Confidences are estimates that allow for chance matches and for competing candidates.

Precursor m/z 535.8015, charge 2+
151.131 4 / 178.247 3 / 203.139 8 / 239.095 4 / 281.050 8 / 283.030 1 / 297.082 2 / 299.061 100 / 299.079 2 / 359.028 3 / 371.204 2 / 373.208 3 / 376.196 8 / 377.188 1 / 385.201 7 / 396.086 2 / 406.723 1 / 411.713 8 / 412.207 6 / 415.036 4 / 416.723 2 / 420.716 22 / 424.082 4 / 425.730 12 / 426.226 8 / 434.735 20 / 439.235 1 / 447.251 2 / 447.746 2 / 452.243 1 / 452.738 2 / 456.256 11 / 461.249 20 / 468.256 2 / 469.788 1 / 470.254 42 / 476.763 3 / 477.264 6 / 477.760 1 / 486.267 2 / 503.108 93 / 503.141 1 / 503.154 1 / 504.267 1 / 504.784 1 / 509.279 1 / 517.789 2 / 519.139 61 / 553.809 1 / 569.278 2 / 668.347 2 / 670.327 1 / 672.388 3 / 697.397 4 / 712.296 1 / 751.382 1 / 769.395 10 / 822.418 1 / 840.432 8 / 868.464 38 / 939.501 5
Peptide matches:
- VPRGSGNTVAI (confidence 0.99)
Modifications: none
Formula: C45H79N15O15
Error: +0.4 ppm
Explained intensity: 33%
Cleavages seen: 5 of 10
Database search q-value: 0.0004
Protein match: Uridine-cytidine kinase-like 1 (UCKL1, Q9NWZ5)
Protein's organism: Homo sapiens
Ions assigned:
b10++ 470.254
b9+ 868.464
b9++ 434.735
b10-H2O++ 461.249
b9-H2O++ 425.730
b8+ 769.395
b8-H2O++ 376.196
b9-NH3++ 426.226
y2+ 203.139
b8++ 385.201
y10-H2O++ 477.264
b10+ 939.501
int(PRGSGN) 569.278
y10++ 486.267
b7+ 668.347
b8-H2O+ 751.382

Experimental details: The biological material was derived from Homo sapiens. Sample conditions: material: CD34-enriched hematopoietic progenitor cells from mobilized blood; clinical group: benign (no hematological malignancy); extract: HLA class I peptides (W6/32 immunoaffinity); method: nano-LC-MS/MS, Orbitrap Fusion Lumos, CID, positive. The peptides were analyzed without enzymatic digestion. Fragmentation type: CID.